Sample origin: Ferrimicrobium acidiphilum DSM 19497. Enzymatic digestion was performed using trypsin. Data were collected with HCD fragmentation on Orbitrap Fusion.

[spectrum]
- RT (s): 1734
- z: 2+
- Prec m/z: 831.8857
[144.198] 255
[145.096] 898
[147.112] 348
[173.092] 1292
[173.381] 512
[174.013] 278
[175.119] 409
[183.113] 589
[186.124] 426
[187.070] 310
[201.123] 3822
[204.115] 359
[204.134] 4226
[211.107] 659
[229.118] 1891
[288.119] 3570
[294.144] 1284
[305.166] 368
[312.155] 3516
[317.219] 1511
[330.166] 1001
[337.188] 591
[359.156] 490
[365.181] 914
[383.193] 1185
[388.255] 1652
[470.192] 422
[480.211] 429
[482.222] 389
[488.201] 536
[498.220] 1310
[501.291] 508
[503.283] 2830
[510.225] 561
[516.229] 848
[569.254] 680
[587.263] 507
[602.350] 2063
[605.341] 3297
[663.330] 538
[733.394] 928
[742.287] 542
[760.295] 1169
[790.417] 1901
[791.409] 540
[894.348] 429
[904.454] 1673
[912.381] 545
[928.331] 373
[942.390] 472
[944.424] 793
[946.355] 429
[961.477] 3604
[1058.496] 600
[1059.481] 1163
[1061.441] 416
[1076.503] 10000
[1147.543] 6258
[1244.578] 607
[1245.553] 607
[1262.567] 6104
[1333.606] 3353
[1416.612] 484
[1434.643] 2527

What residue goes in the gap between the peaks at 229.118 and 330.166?
The gap amounts to 101.048; the matching residue is threonine (T) at residue mass 101.048.

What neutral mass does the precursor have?
1661.757 Da, where the mass equals 2 times (m/z − 1.00728).

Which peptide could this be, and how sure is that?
{"EVTADAN(+0.98)GNGMVDAIGK": "99%"}

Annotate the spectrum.
y1 147.112
y2 204.134
y3 317.219
y4 388.255
y5 503.283
y6 602.350
y7 733.394
y8 790.417
y9 904.454
y10 961.477
y11 1076.503
y12 1147.543
y13 1262.567
y14 1333.606
y15 1434.643
b2 229.118
b3 330.166
b5 516.229
b6 587.263
y2-18 186.124
y11-18 1058.496
y11-17 1059.481
b2-18 211.107
b3-18 312.155
b4-18 383.193
b5-18 498.220
b6-18 569.254
b8-17 742.287
a2 201.123
int(TA-28) 145.096
int(TA) 173.092
int(AD) 187.070
int(TAD) 288.119
int(TADA) 359.156

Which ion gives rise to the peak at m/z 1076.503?
m/z 1076.503, ion y11, the last 11 residues (NGNGMVDAIGK), charge 1+.

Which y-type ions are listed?
y1, y2, y3, y4, y5, y6, y7, y8, y9, y10, y11, y12, y13, y14 and y15.

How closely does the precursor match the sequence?
With a calculated m/z of 831.8856, the error comes to +0.1 ppm.